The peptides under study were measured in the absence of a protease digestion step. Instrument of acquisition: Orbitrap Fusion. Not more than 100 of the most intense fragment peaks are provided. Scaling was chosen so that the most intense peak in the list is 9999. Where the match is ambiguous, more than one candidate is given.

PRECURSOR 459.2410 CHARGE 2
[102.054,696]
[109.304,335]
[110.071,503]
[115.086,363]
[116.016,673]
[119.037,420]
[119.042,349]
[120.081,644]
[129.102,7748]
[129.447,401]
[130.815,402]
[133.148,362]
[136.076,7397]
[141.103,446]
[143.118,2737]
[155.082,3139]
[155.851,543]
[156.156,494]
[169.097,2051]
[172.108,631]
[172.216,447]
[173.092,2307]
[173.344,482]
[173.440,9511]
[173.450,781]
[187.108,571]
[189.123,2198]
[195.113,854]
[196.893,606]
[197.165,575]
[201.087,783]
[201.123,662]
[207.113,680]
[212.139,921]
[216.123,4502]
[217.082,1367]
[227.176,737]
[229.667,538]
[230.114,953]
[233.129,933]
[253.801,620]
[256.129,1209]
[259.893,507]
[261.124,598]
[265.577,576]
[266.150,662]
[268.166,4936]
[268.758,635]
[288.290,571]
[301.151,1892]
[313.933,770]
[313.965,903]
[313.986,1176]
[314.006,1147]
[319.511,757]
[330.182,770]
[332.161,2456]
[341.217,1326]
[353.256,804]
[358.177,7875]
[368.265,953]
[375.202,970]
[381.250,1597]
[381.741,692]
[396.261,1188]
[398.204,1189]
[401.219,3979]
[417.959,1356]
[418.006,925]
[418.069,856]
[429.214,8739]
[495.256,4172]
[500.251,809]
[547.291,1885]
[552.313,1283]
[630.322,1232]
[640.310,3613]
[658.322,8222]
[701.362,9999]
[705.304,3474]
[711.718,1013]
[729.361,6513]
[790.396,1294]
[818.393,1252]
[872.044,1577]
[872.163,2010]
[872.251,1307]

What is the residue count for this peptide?
Peptide length = 9 residues.

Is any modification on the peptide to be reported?
No modification to report.

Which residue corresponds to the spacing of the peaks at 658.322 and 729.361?
The peaks are 71.039 apart, matching alanine (A) with residue mass 71.037.

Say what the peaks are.
189.123,y2 +VA
230.114,b2 +TQ
301.151,b3 +A
398.204,b4 +P
495.256,b5 +P
658.322,b6 +Y
729.361,b7 +A
640.310,b6-H2O
630.322,a6
701.362,a7
266.150,internal APP
332.161,internal PYA
358.177,internal PPY
429.214,internal APPY
136.076,immonium Y

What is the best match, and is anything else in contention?
TQAPPYAVA (firm, 98%)

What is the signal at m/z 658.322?
The peak at m/z 658.322 is b6: the first 6 residues (TQAPPY), charge 1+.

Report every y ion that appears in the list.
y2.

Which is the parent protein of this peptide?
Cdc42 effector protein 4 (CDC42EP4, Q9H3Q1), residues 250 to 258.